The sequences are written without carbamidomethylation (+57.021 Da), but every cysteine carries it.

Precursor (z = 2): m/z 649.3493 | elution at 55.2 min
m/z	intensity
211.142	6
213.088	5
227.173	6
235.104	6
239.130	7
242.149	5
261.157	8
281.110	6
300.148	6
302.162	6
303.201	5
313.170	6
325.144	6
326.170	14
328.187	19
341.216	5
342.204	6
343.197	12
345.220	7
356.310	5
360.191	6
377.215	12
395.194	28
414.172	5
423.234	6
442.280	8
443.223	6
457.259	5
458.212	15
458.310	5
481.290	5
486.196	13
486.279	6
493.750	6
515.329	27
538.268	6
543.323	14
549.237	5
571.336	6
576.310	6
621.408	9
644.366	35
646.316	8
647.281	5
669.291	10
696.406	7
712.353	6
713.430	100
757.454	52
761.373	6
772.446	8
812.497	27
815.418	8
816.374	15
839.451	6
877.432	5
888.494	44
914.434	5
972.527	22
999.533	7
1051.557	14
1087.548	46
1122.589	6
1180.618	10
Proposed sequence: [+26.0157]-LADCVGLTLGPR (confidence 0.85)
Theoretical neutral mass: 1296.6860 Da
Error: -1.5 ppm
Matched intensity: 32%
Backbone bonds with an ion: 6 of 11
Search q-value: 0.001
Neutral mass: 1296.684 Da
Order taken from the database: L1-A2, G6-L7, L9-R12
Peak assignments: y4 at 442.280; y5 at 543.323; y7 at 713.430; y8 at 812.497; y9 at 972.527; y10 at 1087.548; b2 at 211.142; b3 at 326.170; b4 at 486.196; y7-NH3 at 696.406

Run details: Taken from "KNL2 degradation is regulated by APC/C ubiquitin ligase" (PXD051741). The sample comes from Arabidopsis thaliana. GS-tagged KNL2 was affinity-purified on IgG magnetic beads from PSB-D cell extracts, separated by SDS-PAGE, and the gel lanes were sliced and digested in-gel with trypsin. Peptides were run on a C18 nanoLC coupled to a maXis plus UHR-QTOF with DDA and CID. Conditions of this sample: extract: IgG bead affinity purification, in-gel tryptic digest. The proteins underwent trypsin digestion. The mass spectrometer used for acquisition was maXis.